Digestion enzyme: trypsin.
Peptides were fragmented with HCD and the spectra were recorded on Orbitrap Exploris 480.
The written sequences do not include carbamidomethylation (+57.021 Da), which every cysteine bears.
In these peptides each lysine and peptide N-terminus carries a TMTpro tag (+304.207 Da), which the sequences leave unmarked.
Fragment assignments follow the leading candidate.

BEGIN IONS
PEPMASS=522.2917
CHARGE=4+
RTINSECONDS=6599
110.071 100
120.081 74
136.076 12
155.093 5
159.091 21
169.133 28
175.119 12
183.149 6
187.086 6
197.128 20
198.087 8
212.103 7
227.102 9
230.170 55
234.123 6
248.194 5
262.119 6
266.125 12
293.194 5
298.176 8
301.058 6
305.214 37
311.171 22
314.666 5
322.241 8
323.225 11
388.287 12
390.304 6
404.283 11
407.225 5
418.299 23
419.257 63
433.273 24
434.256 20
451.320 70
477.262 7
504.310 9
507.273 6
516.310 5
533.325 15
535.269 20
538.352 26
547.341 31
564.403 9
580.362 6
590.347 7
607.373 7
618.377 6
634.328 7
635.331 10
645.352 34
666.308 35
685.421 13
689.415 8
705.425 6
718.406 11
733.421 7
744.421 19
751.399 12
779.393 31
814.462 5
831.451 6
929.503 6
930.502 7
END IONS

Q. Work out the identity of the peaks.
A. 120.08 (F immonium), 305.21 (whole tag), 311.17 (internal-PVN), 419.26 (b1), 451.32 (y1), 516.31 (b2), 538.35 (y2), 645.35 (b3), 685.42 (y3), 744.42 (b4), 814.46 (y4)

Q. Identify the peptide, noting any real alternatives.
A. NPEVPVNFAEFSK, secure

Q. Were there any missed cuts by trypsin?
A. Zero missed sites.

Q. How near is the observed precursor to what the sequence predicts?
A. The mass error is -0.7 ppm, as the calculated m/z is 522.2921.

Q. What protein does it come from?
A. High mobility group protein B3 (HMGB3, O15347), residues 31 to 43.

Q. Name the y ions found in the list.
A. y1, y2, y3 and y4.